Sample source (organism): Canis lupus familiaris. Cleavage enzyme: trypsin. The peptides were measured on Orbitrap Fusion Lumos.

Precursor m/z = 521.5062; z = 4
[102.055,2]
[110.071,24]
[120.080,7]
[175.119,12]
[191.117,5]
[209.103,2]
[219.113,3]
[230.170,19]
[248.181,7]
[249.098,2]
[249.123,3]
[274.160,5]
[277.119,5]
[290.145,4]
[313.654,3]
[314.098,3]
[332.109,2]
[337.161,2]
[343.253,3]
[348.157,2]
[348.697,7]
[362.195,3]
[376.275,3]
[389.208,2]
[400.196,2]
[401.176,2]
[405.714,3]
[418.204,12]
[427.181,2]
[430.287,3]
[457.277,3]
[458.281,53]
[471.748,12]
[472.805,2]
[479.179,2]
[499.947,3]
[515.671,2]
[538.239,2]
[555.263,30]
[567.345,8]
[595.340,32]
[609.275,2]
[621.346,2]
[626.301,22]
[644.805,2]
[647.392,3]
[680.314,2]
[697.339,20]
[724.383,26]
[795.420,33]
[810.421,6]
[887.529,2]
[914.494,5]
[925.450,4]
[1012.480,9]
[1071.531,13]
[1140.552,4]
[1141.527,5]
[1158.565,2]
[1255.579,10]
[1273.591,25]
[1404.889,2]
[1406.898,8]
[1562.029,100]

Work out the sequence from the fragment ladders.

Given a precursor m/z of 521.5062 and a charge of 4+, the neutral mass equals 2081.996 Da.

y ladder (C-terminus first), start = water + proton (19.018):
y1 175.119: +156.101 = R
y2 290.145: +115.026 = D
y3 418.204: +128.059 = Q
y4 555.263: +137.059 = H
y5 626.301: +71.038 = A
y6 697.339: +71.038 = A
y7 810.421: +113.082 = L/I
y8 925.450: +115.029 = D
y9 1012.480: +87.030 = S
y10 1141.527: +129.047 = E
Step from the final y ion to the whole peptide (MH+): 941.48 = an unassigned stretch

b series, read from the N-terminus, beginning at a proton (1.007):
b ion 458.281: +457.274 = a mass that would fit D + L/I, or E + V, or M + P, after taking off the terminal +229.16
b ion 595.340: +137.059 = H
b ion 724.383: +129.043 = E
b ion 795.420: +71.037 = A
b ion 1071.531: +276.111 = a mass that would fit E + F
b ion 1158.565: +87.034 = S
b ion 1273.591: +115.026 = D

The complement of y 1141.527 lies 147.06 from b 795.420: F

Reading, N- to C-terminus: [457.274]HEAFESDLAAHQDR (unresolved stretches are given as masses). Read L as L or I.

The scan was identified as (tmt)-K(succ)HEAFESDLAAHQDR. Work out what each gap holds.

457.274 = (tmt)-K(succ) (calculated 457.274)
Peptide mass: 2081.997 Da (calculated).

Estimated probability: 90%
Peaks accounted for: y1 = 175.119 | y2 = 290.145 | y3 = 418.204 | y4 = 555.263 | y5 = 626.301 | y5++ = 313.654 | y6 = 697.339 | y7 = 810.421 | y7++ = 405.714 | y8 = 925.450 | y9 = 1012.480 | y10 = 1141.527 | y11++ = 644.805 | y12++ = 680.314 | b1 = 458.281 | b2 = 595.340 | b3 = 724.383 | b4 = 795.420 | b5++ = 471.748 | b6 = 1071.531 | b7 = 1158.565 | b8 = 1273.591 | y3-H2O = 400.196 | y3-NH3 = 401.176 | y4-NH3 = 538.239 | y5-NH3 = 609.275 | b4-H2O++ = 389.208 | b7-H2O = 1140.552 | b8-H2O = 1255.579 | a1 = 430.287 | a2 = 567.345 | int(AF-CO) = 191.117 | int(AH) = 209.103 | int(AF) = 219.113 | int(FE-CO) = 249.123 | int(FE) = 277.119 | int(ESD-H2O) = 314.098 | int(ESD) = 332.109 | int(AHQ) = 337.161 | int(EAF) = 348.157 | int(FESD) = 479.179 | imm E = 102.055 | imm H = 110.071 | imm F = 120.080 | intact tag = 230.170